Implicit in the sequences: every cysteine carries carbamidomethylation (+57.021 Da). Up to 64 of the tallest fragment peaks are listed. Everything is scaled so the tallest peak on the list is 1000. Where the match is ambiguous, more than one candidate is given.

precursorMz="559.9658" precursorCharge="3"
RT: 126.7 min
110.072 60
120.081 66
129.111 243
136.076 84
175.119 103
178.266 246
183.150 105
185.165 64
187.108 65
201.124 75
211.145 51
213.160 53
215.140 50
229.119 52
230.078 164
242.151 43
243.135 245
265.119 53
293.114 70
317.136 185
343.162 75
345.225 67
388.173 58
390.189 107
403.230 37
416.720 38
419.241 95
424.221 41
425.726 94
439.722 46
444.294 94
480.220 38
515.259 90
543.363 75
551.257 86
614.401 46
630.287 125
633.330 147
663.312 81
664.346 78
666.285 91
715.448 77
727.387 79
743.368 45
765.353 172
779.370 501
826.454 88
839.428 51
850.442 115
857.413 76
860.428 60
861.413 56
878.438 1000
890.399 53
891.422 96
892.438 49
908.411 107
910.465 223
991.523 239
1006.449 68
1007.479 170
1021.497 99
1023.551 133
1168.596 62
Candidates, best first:
* LQSFEQTETAVVGLR [90%]
PTMs: none
Theoretical neutral mass: 1676.8733 Da
Precursor error: +1.3 ppm
Cleavages seen: 7 of 14
Organism: Rhizobium etli
Residues the ladder does not order: L1-Q2, S3-E8, G13-L14
What each peak is: 175.12 y1, 444.29 y4, 715.45 y7, 543.36 y5, 345.23 y3, 120.08 F immonium, 614.40 y6, 242.15 b2

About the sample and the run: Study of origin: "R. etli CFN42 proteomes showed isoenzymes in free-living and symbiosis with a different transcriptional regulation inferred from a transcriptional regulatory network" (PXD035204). Organism: Rhizobium etli CFN 42. Experimental condition: strain: CFN42; material: free-living cells; setting: free-living culture; time: 6 h growth; medium: minimal medium with ammonium chloride and succinate. Cleaved with trypsin. MS2 spectra: HCD, acquired on LTQ.